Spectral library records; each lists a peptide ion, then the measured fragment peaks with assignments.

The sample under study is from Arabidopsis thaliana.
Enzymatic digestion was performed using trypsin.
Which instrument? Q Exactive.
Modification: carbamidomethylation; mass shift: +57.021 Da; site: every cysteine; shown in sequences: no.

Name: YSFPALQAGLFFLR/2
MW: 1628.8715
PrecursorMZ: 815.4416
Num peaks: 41
120.081 100 immonium F
129.102 11
130.087 2
136.076 48 immonium Y
141.102 22 int PA-CO
147.113 5
159.077 8
169.097 41 int PA
175.119 29 y1
183.150 14
187.071 14
211.144 11
217.134 2 int FP-CO
223.108 8 a2
229.100 10
233.093 11 b2-H2O
242.149 7 int LQ
245.127 4 int FP
251.102 7 b2
258.145 4
282.181 15 int PAL
313.186 2 int ALQ
316.166 7 int FPA
380.161 4 b3-H2O
410.238 11 int PALQ
435.273 6 y3
485.250 6
582.336 7 y4
634.353 4
646.351 2
752.445 30 y6
823.482 51 y7
851.444 2
934.513 7 y8-NH3
951.539 51 y8
953.562 9
1025.526 2
1064.632 39 y9
1066.618 3
1135.665 34 y10
1232.718 70 y11
Match probability: 0.99

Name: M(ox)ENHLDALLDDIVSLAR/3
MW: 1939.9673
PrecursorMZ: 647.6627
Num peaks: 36
136.076 10
158.092 1 y1-NH3
173.129 9 int SL-CO
175.119 31 y1
183.113 2 int SL-H2O
199.181 3
201.123 35 int SL
229.117 3 int LD
246.156 9 y2
261.157 3
344.145 18 int LDD
359.237 6 y3
446.271 60 y4
487.326 1
528.185 19 b4
545.341 100 y5
613.277 8 a5
641.270 7 b5
658.422 41 y6
672.439 3
687.433 1
692.300 14 b6-CH4SO
743.479 1
756.299 25 b6
763.326 16
773.451 31 y7
827.334 58 b7
877.431 4
888.478 50 y8
912.414 9
940.417 46 b8
1001.548 18
1002.567 11
1219.558 4 b11-CH4SO
1283.562 12 b11
1284.550 9
Match probability: 0.99

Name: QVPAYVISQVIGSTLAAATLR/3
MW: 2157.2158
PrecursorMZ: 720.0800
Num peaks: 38
169.096 13 int PA
175.119 15 y1
182.128 2
183.113 33 int IS-H2O
187.144 4
200.139 45 a2
201.125 2 int IS
216.099 15 int SQ
228.134 15 b2
304.165 4
315.167 2 int SQV
332.161 37 int PAY
379.197 7 b4-NH3
389.249 7 y3
403.234 13
431.230 41 int VPAY
460.289 15 y4
531.323 30 y5
542.259 9 b5-NH3
544.315 14 int PAYVI
559.292 10 b5
602.362 63 y6
640.352 4 b6-H2O
641.339 11 b6-NH3
658.355 26 b6
659.367 11
715.451 26 y7
759.405 15
771.436 8 b7
816.497 15 y8
858.473 12 b8
903.527 20 y9
942.538 2 y10-H2O
960.549 100 y10
968.511 2 b9-H2O
1073.633 54 y11
1172.704 11 y12
1388.809 4
Match probability: 0.99

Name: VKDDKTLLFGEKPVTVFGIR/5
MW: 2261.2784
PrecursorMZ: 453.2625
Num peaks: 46
158.092 8 y1-NH3
167.118 6
169.133 13 int PV-CO
171.113 2 int GI
175.119 27 y1
185.129 2
187.144 2
197.128 4 int PV
201.123 2 int VT
205.096 2 int FG
228.171 3 b2
240.133 2
246.650 8 y4++
271.176 3 y2-NH3
280.167 3 int PVT-H2O
288.204 6 y2
291.194 2
298.176 4 int PVT
310.186 5
328.196 5 y3-NH3
345.225 87 y3
386.732 2
408.260 2
435.332 12
443.276 6
457.272 2 b8++
458.227 2 b4
475.266 7 y4-NH3
476.262 4
492.293 100 y4
586.322 5 b5
591.361 8 y5
594.319 2
658.372 5
677.375 2
686.375 3
687.368 4 b6
701.376 2
741.397 5
759.403 3
782.438 2 b7-H2O
800.454 7 b7
814.466 4
913.531 10 b8
1060.596 2 b9
1246.670 6 b11
Match probability: 0.99